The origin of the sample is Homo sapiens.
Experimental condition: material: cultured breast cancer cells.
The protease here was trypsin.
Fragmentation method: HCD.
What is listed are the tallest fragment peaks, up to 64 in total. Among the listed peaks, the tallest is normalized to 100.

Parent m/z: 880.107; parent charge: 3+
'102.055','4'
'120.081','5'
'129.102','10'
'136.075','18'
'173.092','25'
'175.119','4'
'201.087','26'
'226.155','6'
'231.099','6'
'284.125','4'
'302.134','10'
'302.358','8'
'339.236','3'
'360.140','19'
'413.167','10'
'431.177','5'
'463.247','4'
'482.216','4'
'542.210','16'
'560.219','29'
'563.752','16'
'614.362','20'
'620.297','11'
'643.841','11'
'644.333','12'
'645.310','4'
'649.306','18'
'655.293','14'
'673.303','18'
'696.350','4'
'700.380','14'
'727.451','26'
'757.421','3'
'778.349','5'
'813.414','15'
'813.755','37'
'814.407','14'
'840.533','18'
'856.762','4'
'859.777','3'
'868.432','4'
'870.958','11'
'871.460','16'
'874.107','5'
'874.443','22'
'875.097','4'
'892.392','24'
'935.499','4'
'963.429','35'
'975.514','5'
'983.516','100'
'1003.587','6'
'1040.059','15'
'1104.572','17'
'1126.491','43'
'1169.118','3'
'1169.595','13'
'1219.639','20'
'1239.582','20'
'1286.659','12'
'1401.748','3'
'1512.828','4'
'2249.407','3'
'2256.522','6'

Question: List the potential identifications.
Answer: AETEEIPKIFQILYANEGEC[Carbamidomethyl]RK (prob. 99%)

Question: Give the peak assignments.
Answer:
983.516	y16++
1126.491	y9
813.755	y20+++ isotope
963.429	y8
560.219	b5
727.451	internal PKIFQI
201.087	b2
173.092	a2
892.392	y7
874.443	prec-NH3+++
1219.639	y20++
614.362	internal PKIFQ
1239.582	y10
360.140	internal ETE
136.075	immonium Y
649.306	y5
673.303	b6
1104.572	y18++
563.752	y9++
542.210	b5-H2O
1040.059	y17++
813.414	y20+++
655.293	b6-H2O
814.407	y13++
700.380	b12++
1286.659	b11
620.297	y10++
643.841	b11++
129.102	y1-H2O
413.167	b4-H2O
302.134	b3
231.099	internal ET
226.155	internal PK
778.349	y6
120.081	immonium F
431.177	b4
874.107	prec-H2O+++
463.247	y3
482.216	y8++
284.125	b3-H2O
102.055	immonium E
1512.828	b13
645.310	a6
339.236	internal IPK
1169.118	y19++